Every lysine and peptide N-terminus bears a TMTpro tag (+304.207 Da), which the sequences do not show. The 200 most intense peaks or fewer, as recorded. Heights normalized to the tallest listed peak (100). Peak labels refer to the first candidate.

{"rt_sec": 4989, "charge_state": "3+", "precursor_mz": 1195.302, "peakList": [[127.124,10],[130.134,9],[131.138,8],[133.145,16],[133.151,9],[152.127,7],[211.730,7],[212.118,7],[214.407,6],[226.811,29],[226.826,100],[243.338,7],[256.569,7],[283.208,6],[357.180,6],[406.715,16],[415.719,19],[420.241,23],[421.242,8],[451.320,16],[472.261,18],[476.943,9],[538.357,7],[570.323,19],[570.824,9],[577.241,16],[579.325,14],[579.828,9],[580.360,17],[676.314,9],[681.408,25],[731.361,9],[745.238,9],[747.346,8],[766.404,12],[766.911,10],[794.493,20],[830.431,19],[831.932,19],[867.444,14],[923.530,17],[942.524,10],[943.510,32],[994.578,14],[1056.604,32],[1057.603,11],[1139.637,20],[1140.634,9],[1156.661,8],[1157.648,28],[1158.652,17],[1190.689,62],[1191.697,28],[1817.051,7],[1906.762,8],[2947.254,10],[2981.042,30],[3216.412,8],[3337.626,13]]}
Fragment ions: tag reporter = 127.124, tag reporter = 130.134, tag reporter = 131.138, tag reporter = 133.145, tag reporter = 133.151, b4-H2O²⁺ = 357.180, b5-H2O²⁺ = 406.715, b5²⁺ = 415.719, b1 = 420.241, b1+i = 421.242, y1 = 451.320, b6²⁺ = 472.261, b8-H2O²⁺ = 570.323, b8-H2O²⁺+i = 570.824, int. PGYGMA = 577.241, b8²⁺ = 579.325, b8²⁺+i = 579.828, y2 = 580.360, y3 = 681.408, b4 = 731.361, b12²⁺ = 766.404, b12²⁺+i = 766.911, y4 = 794.493, b5 = 830.431, b13²⁺ = 831.932, b14²⁺ = 867.444, y5 = 923.530, b6 = 943.510, y6 = 994.578, b7 = 1056.604, b7+i = 1057.603, b8-H2O = 1139.637, b8-H2O+i = 1140.634, b8 = 1157.648, b8+i = 1158.652, y8 = 1190.689, y8+i = 1191.697
Possible identities:
  N[+0.9840]SHSVIITPGYGMAVAQAQYPVAEITEK [99%]
Modifications: deamidation on N1 | Backbone bonds with an ion: 16 of 27 | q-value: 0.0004

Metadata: The peptides come from proteins digested with trypsin. Acquisition was done on Orbitrap Fusion Lumos.